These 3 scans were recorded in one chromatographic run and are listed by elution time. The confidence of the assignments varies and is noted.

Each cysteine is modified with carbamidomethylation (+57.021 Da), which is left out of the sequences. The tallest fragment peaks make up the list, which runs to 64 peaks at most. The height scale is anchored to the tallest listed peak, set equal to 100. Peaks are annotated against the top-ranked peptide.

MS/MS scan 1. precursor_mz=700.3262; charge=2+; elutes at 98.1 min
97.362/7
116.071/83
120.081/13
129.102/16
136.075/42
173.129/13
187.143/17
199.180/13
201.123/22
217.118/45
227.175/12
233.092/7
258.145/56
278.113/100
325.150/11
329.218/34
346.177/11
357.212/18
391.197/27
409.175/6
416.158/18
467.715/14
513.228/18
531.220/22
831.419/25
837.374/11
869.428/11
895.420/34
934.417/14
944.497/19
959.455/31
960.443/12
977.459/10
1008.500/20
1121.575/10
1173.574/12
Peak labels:
116.07 y1
217.12 y2
531.22 y5
201.12 b2
258.15 b3
357.21 b4
869.43 b10
416.16 y4-H2O
173.13 a2
329.22 a4
513.23 internal-PAGEAS
Leading candidate: SLGVPAGEASPGCTP
Est. probability: 90%
Mods: only the fixed ones
Mass error: -5.1 ppm
Bond coverage: 6 of 14
Precursor neutral mass: 1398.638 Da

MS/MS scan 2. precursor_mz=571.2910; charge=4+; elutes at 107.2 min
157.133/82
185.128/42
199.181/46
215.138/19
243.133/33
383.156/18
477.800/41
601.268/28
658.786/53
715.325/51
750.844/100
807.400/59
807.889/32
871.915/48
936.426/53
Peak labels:
601.27 y9++
658.79 y10++
715.33 y11++
750.84 y12++
807.40 y13++
871.92 y14++
936.43 y15++
185.13 b2
157.13 a2
215.14 internal-LE-CO
243.13 internal-LE
Leading candidate: ALILEEIAIDCHNKETEQR
Est. probability: 90%
Mods: only the fixed ones
Mass error: -1.0 ppm
Bond coverage: 8 of 18
Precursor neutral mass: 2281.135 Da

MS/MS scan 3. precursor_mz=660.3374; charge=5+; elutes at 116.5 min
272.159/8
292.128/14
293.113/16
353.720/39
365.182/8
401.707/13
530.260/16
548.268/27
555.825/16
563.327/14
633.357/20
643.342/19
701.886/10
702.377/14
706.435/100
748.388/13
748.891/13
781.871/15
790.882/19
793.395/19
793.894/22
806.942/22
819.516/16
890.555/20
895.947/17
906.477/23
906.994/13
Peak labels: -
Leading candidate: not identified
Precursor neutral mass: 3296.651 Da

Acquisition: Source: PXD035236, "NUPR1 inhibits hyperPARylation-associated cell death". Source species: Homo sapiens. Conditions of this sample: strain: MiaPaCa-2; material: cell lysate immunoprecipitate; treatment: control (complete DMEM); time: 24 h; extract: anti-GFP immunoprecipitation (GFP-Trap). Protein digestion was performed with trypsin. Setup: Q Exactive Plus, HCD.